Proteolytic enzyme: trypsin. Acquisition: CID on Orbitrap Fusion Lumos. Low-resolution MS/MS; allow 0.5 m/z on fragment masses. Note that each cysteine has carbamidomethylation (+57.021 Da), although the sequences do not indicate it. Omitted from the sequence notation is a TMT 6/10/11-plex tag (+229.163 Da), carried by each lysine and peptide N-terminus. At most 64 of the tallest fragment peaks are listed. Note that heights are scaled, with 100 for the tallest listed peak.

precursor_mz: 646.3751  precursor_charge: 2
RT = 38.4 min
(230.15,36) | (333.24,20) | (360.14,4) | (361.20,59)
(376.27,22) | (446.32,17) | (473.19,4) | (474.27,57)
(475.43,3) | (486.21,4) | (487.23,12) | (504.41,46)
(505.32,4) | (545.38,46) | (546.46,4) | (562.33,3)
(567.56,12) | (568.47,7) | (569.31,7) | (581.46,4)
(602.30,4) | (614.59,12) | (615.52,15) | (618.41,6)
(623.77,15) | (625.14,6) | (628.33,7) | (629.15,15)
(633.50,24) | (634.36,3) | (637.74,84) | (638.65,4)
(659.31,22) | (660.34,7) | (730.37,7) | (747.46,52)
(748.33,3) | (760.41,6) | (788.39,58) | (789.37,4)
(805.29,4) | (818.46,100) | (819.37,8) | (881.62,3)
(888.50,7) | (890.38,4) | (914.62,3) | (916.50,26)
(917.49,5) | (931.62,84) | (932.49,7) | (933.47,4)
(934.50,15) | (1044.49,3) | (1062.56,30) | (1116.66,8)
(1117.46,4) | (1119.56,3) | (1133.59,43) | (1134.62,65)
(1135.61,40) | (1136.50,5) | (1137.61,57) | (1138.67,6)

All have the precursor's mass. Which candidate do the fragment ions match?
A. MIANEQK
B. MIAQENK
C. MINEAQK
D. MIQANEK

A
The number of matched b and y ions is 12 for A, 8 for B, 8 for C and 8 for D.

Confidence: 99%
Matched peaks: a1+ = 333.24 | b1+ = 361.20 | y1+ = 376.27 | a2+ = 446.32 | b2+ = 474.27 | b2+ isotope = 475.43 | y2-NH3+ = 487.23 | y2+ = 504.41 | y2+ isotope = 505.32 | b3+ = 545.38 | b3+ isotope = 546.46 | y3+ = 633.50 | y3+ isotope = 634.36 | p-H2O++ = 637.74 | b4+ = 659.31 | b4+ isotope = 660.34 | y4-NH3+ = 730.37 | y4+ = 747.46 | y4+ isotope = 748.33 | a5+ = 760.41 | b5+ = 788.39 | b5+ isotope = 789.37 | y5+ = 818.46 | y5+ isotope = 819.37 | a6+ = 888.50 | y6-NH3+ = 914.62 | b6+ = 916.50 | b6+ isotope = 917.49 | y6+ = 931.62 | y6+ isotope = 932.49